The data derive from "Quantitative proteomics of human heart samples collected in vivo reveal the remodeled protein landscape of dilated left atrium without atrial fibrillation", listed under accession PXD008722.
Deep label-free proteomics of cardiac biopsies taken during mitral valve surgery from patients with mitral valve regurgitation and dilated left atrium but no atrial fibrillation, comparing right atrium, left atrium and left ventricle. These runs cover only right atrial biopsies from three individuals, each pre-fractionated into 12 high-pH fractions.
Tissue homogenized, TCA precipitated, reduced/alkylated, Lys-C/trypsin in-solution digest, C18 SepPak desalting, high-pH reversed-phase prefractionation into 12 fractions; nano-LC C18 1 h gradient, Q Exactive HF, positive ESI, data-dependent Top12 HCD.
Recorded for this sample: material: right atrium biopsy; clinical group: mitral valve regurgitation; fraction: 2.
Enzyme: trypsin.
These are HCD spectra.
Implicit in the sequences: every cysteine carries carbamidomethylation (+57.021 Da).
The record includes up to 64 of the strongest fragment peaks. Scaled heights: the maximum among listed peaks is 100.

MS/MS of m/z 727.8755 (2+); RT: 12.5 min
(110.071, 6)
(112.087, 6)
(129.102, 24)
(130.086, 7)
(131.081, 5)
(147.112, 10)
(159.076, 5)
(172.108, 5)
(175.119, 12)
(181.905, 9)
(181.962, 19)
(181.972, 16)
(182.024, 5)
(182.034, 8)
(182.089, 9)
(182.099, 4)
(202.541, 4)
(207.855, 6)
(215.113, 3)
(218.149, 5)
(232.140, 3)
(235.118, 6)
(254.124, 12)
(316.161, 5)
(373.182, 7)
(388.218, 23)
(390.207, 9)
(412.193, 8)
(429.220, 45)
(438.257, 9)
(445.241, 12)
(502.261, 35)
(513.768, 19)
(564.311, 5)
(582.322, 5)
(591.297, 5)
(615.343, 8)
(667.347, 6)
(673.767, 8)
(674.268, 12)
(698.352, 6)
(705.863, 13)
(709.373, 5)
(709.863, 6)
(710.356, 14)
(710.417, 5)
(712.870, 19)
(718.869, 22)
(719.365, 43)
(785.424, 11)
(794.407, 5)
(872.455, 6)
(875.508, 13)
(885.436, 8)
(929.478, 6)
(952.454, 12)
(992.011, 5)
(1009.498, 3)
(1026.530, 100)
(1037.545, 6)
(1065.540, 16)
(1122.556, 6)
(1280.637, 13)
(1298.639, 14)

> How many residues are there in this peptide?
It contains 16 residues.

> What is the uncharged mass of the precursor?
1453.736 Da, where the mass equals 2 times (m/z − 1.00728).

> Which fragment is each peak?
175.119 [y1+ +R]; 232.140 [y2+ +G]; 390.207 [y4+ +GT]; 785.424 [y8+]; 872.455 [y9+ +S]; 929.478 [y10+ +G]; 1026.530 [y11+ +P]; 513.768 [y11++]; 159.076 [b2+ +SA]; 429.220 [b5+ +GGR]; 952.454 [b11+]; 1065.540 [b12+ +L]; 1122.556 [b13+ +G]; 1280.637 [b15+ +TG]; 215.113 [y2-NH3+]; 316.161 [y3-NH3+]; 373.182 [y4-NH3+]; 1009.498 [y11-NH3+]; 412.193 [b5-NH3+]; 131.081 [a2+]; 1037.545 [a12+]; 718.869 [prec-H2O++]; 719.365 [prec-NH3++]; 112.087 [immonium R-NH3]

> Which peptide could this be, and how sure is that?
SAGGRPGSGPQLGTGR
Posterior probability: 0.99

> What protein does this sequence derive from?
PDZ domain-containing protein GIPC1 (GIPC1, O14908), residues 225 to 240.

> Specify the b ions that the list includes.
b2, b5, b11, b12, b13 and b15.

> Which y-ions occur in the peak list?
y1, y2, y4, y8, y9, y10 and y11.